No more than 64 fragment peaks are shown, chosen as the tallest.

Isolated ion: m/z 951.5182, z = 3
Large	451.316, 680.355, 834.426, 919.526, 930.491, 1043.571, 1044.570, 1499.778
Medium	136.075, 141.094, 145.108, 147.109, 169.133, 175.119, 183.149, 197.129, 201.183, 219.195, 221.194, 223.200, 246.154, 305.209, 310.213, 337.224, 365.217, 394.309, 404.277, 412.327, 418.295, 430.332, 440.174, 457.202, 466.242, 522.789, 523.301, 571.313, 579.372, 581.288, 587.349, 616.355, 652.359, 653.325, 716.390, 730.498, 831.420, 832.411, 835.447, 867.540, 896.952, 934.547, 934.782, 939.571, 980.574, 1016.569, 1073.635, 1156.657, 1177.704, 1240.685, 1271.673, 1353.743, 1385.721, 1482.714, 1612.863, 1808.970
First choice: [iTRAQ8plex]-M[Oxidation]EVPGPLPVINNDLIVDELQ[Deamidated]VAR, probability 95%
Mods: an iTRAQ 8-plex tag on the N-terminus, oxidation on M1 and deamidation on Q20 | Elemental formula: C119[13C]7H210N31[15N]O40S | Matched intensity: 64% | Backbone bonds with an ion: 16 of 22 | Protein match: indole-3-glycerol-phosphate synthase (PTTT1_LOCUS53522, A0A8J9X990) | Location: 190-212 | Organism: Phaeodactylum tricornutum | Order not fixed by the main ion series: M1-E2, P4-G5, P6-L7, P8-V9, L19-V21
Ions assigned:
| m/z | ion |
|---|---|
| 175.119 | y1 |
| 246.154 | y2 |
| 587.349 | y5 |
| 716.390 | y6 |
| 831.420 | y7 |
| 930.491 | y8 |
| 1043.571 | y9 |
| 1156.657 | y10 |
| 1271.673 | y11 |
| 1385.721 | y12 |
| 1499.778 | y13 |
| 1612.863 | y14 |
| 1808.970 | y16 |
| 581.288 | b2 |
| 680.355 | b3 |
| 834.426 | b5 |
| 1044.570 | b7 |
| 1240.685 | b9 |
| 1482.714 | y13-NH3 |
| 616.355 | b3-CH4SO |
| 980.574 | b7-CH4SO |
| 652.359 | a3 |
| 1016.569 | a7 |
| 169.133 | VP-CO internal |
| 197.129 | VP internal |
| 310.213 | LPV internal |
| 365.217 | PGPL internal |
| 457.202 | INND internal |
| 653.325 | PVINND internal |
| 305.209 | tag ion |

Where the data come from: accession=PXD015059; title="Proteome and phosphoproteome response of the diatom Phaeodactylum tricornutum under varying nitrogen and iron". Organism of origin: Phaeodactylum tricornutum. Sample details: material: cells. Digestion of the proteins employed trypsin. What were the spectra measured on? LTQ Orbitrap Velos.